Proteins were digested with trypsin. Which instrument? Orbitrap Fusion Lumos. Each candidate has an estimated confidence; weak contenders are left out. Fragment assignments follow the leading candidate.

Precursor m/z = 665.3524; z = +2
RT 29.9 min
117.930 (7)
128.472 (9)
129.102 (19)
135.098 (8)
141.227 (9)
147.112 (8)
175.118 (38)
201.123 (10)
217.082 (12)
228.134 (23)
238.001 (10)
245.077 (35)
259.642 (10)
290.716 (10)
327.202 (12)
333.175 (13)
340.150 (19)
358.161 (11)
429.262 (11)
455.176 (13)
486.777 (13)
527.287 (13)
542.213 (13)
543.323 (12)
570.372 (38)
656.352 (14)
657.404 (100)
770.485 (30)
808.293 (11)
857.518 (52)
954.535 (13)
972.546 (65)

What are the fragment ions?
y1 +R: 175.118
y5: 570.372
y6 +S: 657.404
y7 +L: 770.485
y8 +S: 857.518
y8^2: 429.262
y9 +D: 972.546
y9^2: 486.777
y10^2 +I: 543.323
b2 +ED: 245.077
b3 +I: 358.161
y9-H2O: 954.535
b3-H2O: 340.150
b4-H2O: 455.176
b5-H2O: 542.213
a2: 217.082
parent-H2O^2: 656.352
internal SL: 201.123

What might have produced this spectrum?
- EDIDSLSGPIKR: 99%

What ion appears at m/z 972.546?
You are looking at y9 at m/z 972.546, which corresponds to the last 9 residues (DSLSGPIKR), charge 1+.

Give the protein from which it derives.
Sec-independent translocation protein mttA/Hcf106 (Fjoh_1774, A5FJ11), residues 102 to 113.